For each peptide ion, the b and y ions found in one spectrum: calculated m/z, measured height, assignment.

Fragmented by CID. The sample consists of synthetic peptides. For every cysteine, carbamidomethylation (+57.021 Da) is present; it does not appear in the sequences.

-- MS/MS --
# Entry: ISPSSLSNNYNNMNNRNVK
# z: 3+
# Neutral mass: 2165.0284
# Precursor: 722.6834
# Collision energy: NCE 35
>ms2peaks
983.463		100 <y17^2>
791.363		25 <y13^2>
891.421		12 <y15^2>
847.905		11 <y14^2>
1026.979		10 <y18^2>
934.937		10 <y16^2>
690.826		8 <y11^2>
747.847		7 <y12^2>
585.324		4 <b6>
472.240		2 <b5>
360.224		2 <y3>
385.208		2 <b4>
633.804		1 <y10^2>
672.356		1 <b7>
960.935		1 <b17^2>
552.272		1 <y9^2>
900.442		1 <b9>
989.495		1 <y8>
495.251		1 <y8^2>
438.229		1 <y7^2>
786.399		1 <b8>
875.452		1 <y7>
1063.505		1 <b10>
246.181		1 <y2>
744.411		1 <y6>
1103.537		1 <y9>
516.325		1 <y4>
372.709		1 <y6^2>
298.176		1 <b3>
1010.469		1 <b18^2>
315.688		1 <y5^2>
1177.548		1 <b11>
1291.591		1 <b12>
1380.644		1 <y11>

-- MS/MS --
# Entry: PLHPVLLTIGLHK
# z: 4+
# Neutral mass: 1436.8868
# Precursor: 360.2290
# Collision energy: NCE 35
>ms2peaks
454.277		100 <y4>
348.203		21 <b3>
567.361		10 <y5>
385.750		10 <b7^2>
657.408		10 <b6>
397.256		9 <y3>
770.492		8 <b7>
431.268		7 <b12^3>
545.853		7 <y10^2>
544.324		6 <b5>
668.409		5 <y6>
497.326		3 <y9^2>
521.326		3 <b10^2>
391.250		2 <y7^2>
334.708		2 <y6^2>
871.540		2 <b8>
409.924		1 <y11^3>
331.887		1 <y9^3>
223.475		1 <y6^3>
445.256		1 <b4>
781.493		1 <y7>
492.816		1 <b9^2>
142.589		1 <y2^2>
894.577		1 <y8>
577.868		1 <b11^2>
1041.646		1 <b10>
646.398		1 <b12^2>
174.605		1 <b3^2>
189.792		1 <y5^3>
223.132		1 <b4^2>
614.382		1 <y11^2>
993.646		1 <y9>
984.624		1 <b9>

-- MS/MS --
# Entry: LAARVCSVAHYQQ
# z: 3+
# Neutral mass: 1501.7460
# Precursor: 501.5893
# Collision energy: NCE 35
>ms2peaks
678.846		100 <b12^2>
659.820		60 <y11^2>
695.338		19 <y12^2>
429.237		10 <b8^2>
185.128		10 <b2>
646.294		10 <y5>
614.816		7 <b11^2>
336.187		6 <b6^2>
379.703		5 <b7^2>
147.076		4 <y1>
533.285		3 <b10^2>
275.135		3 <y2>
832.395		3 <y7>
624.301		2 <y10^2>
373.185		2 <y6^2>
758.398		2 <b7>
745.363		2 <y6>
671.366		2 <b6>
412.267		2 <b4>
438.198		1 <y3>
575.257		1 <y4>
511.335		1 <b5>
256.166		1 <b3>
256.171		1 <b5^2>
416.701		1 <y7^2>
546.251		1 <y9^2>
496.716		1 <y8^2>
992.425		1 <y8>
206.637		1 <b4^2>
857.466		1 <b8>
1065.562		1 <b10>
928.503		1 <b9>
1091.494		1 <y9>
288.132		1 <y4^2>

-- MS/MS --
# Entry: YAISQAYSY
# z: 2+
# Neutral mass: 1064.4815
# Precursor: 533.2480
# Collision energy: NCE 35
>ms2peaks
797.383		100 <b7>
269.113		70 <y2>
182.081		31 <y1>
884.415		17 <b8>
435.224		9 <b4>
503.214		5 <y4>
634.320		2 <b6>
831.388		1 <y7>
432.177		1 <y3>
348.192		1 <b3>
902.425		1 <y8>
563.282		1 <b5>
235.108		1 <b2>
631.272		1 <y5>
718.304		1 <y6>

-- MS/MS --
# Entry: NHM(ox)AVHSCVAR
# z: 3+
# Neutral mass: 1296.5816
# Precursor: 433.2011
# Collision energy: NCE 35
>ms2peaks
523.747		100 <y9^2>
592.277		72 <y10^2>
592.287		72 <y5>
252.109		43 <b2>
365.177		36 <y6^2>
353.658		35 <b6^2>
345.224		34 <y3>
414.711		34 <y7^2>
397.174		30 <b7^2>
505.255		20 <y4>
450.229		17 <y8^2>
569.250		16 <b5>
296.647		15 <y5^2>
729.346		9 <y6>
562.242		8 <b10^2>
253.131		8 <y4^2>
470.182		8 <b4>
477.189		7 <b8^2>
175.119		5 <y1>
246.156		4 <y2>
706.309		3 <b6>
200.076		2 <b3^2>
285.129		1 <b5^2>
828.414		1 <y7>
173.116		1 <y3^2>
793.341		1 <b7>
1046.487		1 <y9>
899.452		1 <y8>

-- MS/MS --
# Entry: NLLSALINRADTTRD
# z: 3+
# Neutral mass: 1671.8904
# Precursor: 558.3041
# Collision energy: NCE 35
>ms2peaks
723.389		100 <y13^2>
666.847		57 <y12^2>
341.218		9 <b3>
531.270		9 <y9^2>
587.812		8 <y10^2>
228.134		7 <b2>
623.331		6 <y11^2>
474.728		5 <y8^2>
498.303		4 <b9^2>
499.287		4 <b5>
678.305		3 <y6>
607.268		3 <y5>
492.241		3 <y4>
428.250		2 <b4>
770.434		2 <b14^2>
533.822		2 <b10^2>
612.372		1 <b6>
591.336		1 <b11^2>
417.707		1 <y7^2>
641.859		1 <b12^2>
779.931		1 <y14^2>
839.499		1 <b8>
391.194		1 <y3>
290.146		1 <y2>
304.138		1 <y5^2>
692.383		1 <b13^2>
246.624		1 <y4^2>
995.600		1 <b9>
196.100		1 <y3^2>
1061.533		1 <y9>

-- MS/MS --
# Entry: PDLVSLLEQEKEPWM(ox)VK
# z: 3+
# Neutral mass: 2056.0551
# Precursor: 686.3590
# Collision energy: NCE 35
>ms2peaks
816.919		100 <y13^2>
922.995		57 <y15^2>
866.453		52 <y14^2>
980.508		29 <y16^2>
716.861		13 <y11^2>
676.349		13 <y5>
773.403		13 <y12^2>
326.171		12 <b3>
213.087		7 <b2>
660.319		7 <y10^2>
425.239		6 <b4>
805.391		5 <y6>
933.486		3 <y7>
595.797		3 <y9^2>
738.440		2 <b7>
625.356		2 <b6>
739.891		2 <b13^2>
467.247		2 <y7^2>
512.271		1 <b5>
579.296		1 <y4>
1124.583		1 <b10>
1062.529		1 <y8>
955.982		1 <b16^2>
906.448		1 <b15^2>
393.217		1 <y3>
1190.587		1 <y9>
531.768		1 <y8^2>
995.541		1 <b9>
246.181		1 <y2>
1252.678		1 <b11>
1381.721		1 <b12>
338.678		1 <y5^2>
1319.630		1 <y10>
832.930		1 <b14^2>
691.364		1 <b12^2>
1432.714		1 <y11>
403.199		1 <y6^2>
1478.774		1 <b13>
1632.830		1 <y13>
290.152		1 <y4^2>
1545.798		1 <y12>
197.112		1 <y3^2>

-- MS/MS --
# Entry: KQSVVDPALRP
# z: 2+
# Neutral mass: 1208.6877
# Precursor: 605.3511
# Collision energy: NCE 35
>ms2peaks
553.346		100 <y5>
657.357		58 <b6>
953.541		25 <y9>
547.819		16 <b10^2>
767.441		13 <y7>
1081.600		11 <y10>
668.373		10 <y6>
866.509		6 <y8>
541.304		5 <y10^2>
542.330		4 <b5>
443.261		3 <b4>
257.161		2 <b2>
456.293		2 <y4>
272.172		1 <y2>
938.531		1 <b9>
825.446		1 <b8>
344.193		1 <b3>
385.256		1 <y3>
413.227		1 <b8^2>
277.176		1 <y5^2>
477.274		1 <y9^2>
433.758		1 <y8^2>
754.409		1 <b7>
384.224		1 <y7^2>
1094.632		1 <b10>
329.182		1 <b6^2>

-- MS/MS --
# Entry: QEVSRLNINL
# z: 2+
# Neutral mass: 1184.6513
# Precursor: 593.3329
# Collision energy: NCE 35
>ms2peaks
527.786		100 <b9^2>
940.521		46 <b8>
246.145		39 <y2>
829.489		23 <y7>
928.557		23 <y8>
470.764		19 <b8^2>
713.394		12 <b6>
473.272		11 <y4>
359.229		11 <y3>
827.437		11 <b7>
586.356		9 <y5>
258.108		9 <b2>
357.177		7 <b3>
357.201		7 <b6^2>
742.457		6 <y6>
414.222		4 <b7^2>
600.310		3 <b5>
464.782		3 <y8^2>
444.209		3 <b4>
415.248		2 <y7^2>
1057.600		1 <y9>
1054.564		1 <b9>

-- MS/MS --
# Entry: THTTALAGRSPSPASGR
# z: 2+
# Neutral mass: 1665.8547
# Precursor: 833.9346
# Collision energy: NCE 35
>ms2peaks
758.379		100 <y8>
909.490		62 <b9>
671.347		55 <y7>
613.834		38 <y13^2>
996.522		37 <b10>
625.330		37 <b6>
783.411		32 <y16^2>
487.262		28 <y5>
1492.750		27 <b16>
696.367		25 <b7>
714.881		22 <y15^2>
1180.607		19 <b12>
512.246		18 <b5>
746.879		17 <b16^2>
753.389		15 <b8>
239.114		13 <b2>
664.357		11 <y14^2>
574.294		10 <y6>
1348.697		10 <b14>
340.162		10 <b3>
1042.539		10 <y11>
319.172		8 <y3>
521.773		7 <y11^2>
674.852		7 <b14^2>
1155.623		7 <y12>
718.368		6 <b15^2>
1277.660		5 <b13>
547.291		5 <b11^2>
578.315		4 <y12^2>
971.502		4 <y10>
377.198		4 <b8^2>
914.480		4 <y9>
1435.729		2 <b15>
1093.575		2 <b11>
1226.660		2 <y13>
486.254		1 <y10^2>

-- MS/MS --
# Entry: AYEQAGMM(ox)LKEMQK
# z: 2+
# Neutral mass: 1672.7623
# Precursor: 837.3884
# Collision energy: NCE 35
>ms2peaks
1111.531		100 <y9>
1182.568		75 <y10>
720.338		55 <y12^2>
655.817		52 <y11^2>
535.254		51 <y4>
663.349		47 <y5>
1399.605		37 <b12>
776.433		31 <y6>
923.469		29 <y7>
1268.565		29 <b11>
406.212		28 <y3>
563.246		23 <b5>
1054.509		23 <y8>
1527.664		20 <b13>
1011.427		18 <b9>
764.336		16 <b13^2>
751.308		15 <b7>
492.209		15 <b4>
620.267		13 <b6>
898.343		12 <b8>
1139.522		12 <b10>
364.150		11 <b3>
591.788		8 <y10^2>
700.306		8 <b12^2>
1439.669		6 <y12>
1310.627		6 <y11>
275.171		5 <y2>
570.265		5 <b10^2>
556.269		4 <y9^2>
462.238		1 <y7^2>
235.108		1 <b2>